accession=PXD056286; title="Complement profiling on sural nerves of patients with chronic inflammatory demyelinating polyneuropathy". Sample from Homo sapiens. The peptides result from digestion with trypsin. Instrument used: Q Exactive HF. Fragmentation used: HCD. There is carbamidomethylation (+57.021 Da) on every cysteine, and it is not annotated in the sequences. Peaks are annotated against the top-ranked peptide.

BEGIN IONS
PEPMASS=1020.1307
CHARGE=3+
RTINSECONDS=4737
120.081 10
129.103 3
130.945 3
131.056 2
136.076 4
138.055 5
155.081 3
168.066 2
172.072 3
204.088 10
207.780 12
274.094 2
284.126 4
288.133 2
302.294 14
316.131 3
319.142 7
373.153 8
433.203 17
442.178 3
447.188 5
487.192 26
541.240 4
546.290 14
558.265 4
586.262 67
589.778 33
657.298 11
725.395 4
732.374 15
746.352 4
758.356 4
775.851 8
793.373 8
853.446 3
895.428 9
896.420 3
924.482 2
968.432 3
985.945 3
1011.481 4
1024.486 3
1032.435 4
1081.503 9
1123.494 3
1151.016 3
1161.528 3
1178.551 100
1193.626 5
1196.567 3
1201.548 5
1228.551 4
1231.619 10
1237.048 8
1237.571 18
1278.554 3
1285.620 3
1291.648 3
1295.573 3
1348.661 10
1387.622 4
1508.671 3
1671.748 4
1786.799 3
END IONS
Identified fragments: {"433.20": "y4", "546.29": "y5 +L", "732.37": "y6 +W", "895.43": "y7 +Y", "1024.49": "y8 +E", "1081.50": "y9 +G", "1178.55": "y10 +P", "589.78": "y10++", "1291.65": "y11 +L", "1348.66": "y12 +G", "1508.67": "y13 +C", "1671.75": "y14 +Y", "985.95": "y17++ +GKN", "1151.02": "y20++ +NTD", "1201.55": "y21++ +T", "1237.05": "y22++ +A", "316.13": "b3 +[Gln->pyro-Glu]-QGF", "373.15": "b4 +G", "487.19": "b5 +N", "586.26": "b6 +V", "657.30": "b7 +A", "758.36": "b8 +T", "1387.62": "b14", "775.85": "b15++ +Y", "129.10": "y1-H2O", "1161.53": "y10-NH3", "1228.55": "y22-NH3++", "288.13": "a3", "558.27": "a6", "155.08": "internal-PG", "172.07": "internal-GN", "284.13": "internal-PGE", "319.14": "internal-FGN", "447.19": "internal-PGEY", "746.35": "internal-PGEYWL", "120.08": "F immonium", "136.08": "Y immonium"}
Top hit: [Gln->pyro-Glu]-QGFGNVATNTDGKNYCGLPGEYWLGNDK
Match confidence: confident
Molecular formula: C134H192N36O45S | Error: +4.6 ppm | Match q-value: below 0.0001 | From protein: Fibrinogen beta chain (FGB, P02675) | Protein positions: 301-328 | Measured neutral mass: 3057.370 Da